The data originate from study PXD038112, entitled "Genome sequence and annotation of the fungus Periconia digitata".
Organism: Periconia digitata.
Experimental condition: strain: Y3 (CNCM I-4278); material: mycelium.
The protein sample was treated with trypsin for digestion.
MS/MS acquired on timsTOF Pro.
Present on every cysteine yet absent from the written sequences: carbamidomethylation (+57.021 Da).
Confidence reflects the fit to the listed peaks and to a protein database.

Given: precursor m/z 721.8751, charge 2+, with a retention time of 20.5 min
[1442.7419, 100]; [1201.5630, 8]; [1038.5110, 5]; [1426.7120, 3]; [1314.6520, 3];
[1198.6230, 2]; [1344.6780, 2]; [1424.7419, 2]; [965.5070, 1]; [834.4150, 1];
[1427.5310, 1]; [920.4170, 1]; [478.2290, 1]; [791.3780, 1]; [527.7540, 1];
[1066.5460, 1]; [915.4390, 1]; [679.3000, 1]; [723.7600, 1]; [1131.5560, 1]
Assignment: KIYGFNEITTEK
Confidence: fairly high
PTMs: none
Monoisotopic mass: 1441.7453 Da
Precursor error: -6.7 ppm
Backbone bonds with an ion: 6 of 11
Species: Periconia digitata
Observed mass: 1441.736 Da
What each peak is:
- y7, 834.4150
- b8, 965.5070
- y9, 1038.5110
- b9, 1066.5460
- y10, 1201.5630
- y11, 1314.6520
- parent, 1442.7419